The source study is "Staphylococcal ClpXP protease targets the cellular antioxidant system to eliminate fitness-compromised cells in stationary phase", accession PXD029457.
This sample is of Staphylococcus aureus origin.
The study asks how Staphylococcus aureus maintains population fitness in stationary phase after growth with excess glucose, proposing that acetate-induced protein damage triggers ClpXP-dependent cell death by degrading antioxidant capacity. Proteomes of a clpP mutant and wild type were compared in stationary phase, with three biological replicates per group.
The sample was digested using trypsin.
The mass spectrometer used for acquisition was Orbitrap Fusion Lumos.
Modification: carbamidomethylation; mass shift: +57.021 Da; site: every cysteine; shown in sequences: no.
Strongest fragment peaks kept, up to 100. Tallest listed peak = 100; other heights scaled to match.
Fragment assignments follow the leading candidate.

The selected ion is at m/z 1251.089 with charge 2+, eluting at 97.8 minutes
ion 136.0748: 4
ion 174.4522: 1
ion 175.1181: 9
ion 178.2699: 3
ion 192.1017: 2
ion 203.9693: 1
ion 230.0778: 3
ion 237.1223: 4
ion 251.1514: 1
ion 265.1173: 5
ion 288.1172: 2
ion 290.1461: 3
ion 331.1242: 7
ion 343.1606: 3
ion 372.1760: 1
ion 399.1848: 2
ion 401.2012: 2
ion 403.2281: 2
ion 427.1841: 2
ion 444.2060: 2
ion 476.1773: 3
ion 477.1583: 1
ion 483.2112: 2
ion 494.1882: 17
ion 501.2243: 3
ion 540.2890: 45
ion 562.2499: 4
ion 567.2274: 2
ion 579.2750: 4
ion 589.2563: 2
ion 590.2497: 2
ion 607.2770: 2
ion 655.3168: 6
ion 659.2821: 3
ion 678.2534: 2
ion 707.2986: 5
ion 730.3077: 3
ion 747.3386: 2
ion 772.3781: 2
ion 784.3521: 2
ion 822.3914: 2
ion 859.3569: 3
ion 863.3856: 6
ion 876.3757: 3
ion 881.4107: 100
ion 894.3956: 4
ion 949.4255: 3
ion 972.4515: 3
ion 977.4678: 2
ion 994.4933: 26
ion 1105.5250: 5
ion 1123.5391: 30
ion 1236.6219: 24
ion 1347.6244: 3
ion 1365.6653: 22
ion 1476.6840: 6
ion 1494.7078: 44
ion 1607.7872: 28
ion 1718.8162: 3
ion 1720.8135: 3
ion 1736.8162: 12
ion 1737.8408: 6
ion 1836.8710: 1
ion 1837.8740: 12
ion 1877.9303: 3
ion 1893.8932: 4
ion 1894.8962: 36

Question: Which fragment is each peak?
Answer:
175.12,y1 +R
290.15,y2 +D
403.23,y3 +L
540.29,y4 +H
655.32,y5 +D
784.35,y6 +E
881.41,y7 +P
994.49,y8 +I
1123.54,y9 +E
1236.62,y10 +I
1365.67,y11 +E
1494.71,y12 +E
1607.79,y13 +I
1736.82,y14 +E
1837.87,y15 +T
1894.90,y16 +G
265.12,b2 +YT
494.19,b4 +ND
607.28,b5 +L
894.40,b8 +GTE
977.47,y8-NH3
1105.53,y9-H2O
1476.68,y12-H2O
1718.82,y14-H2O
476.18,b4-H2O
477.16,b4-NH3
589.26,b5-H2O
590.25,b5-NH3
747.34,b7-H2O
876.38,b8-H2O
237.12,a2
579.28,a5
230.08,int ND
251.15,int HL
288.12,int GTE
331.12,int TND
343.16,int NDL
372.18,int EIE
401.20,int LGTE
444.21,int TNDL
707.30,int PEDHLD
136.07,immonium Y

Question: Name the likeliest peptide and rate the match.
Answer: YTNDLGTEIEEIEIPEDHLDR 99%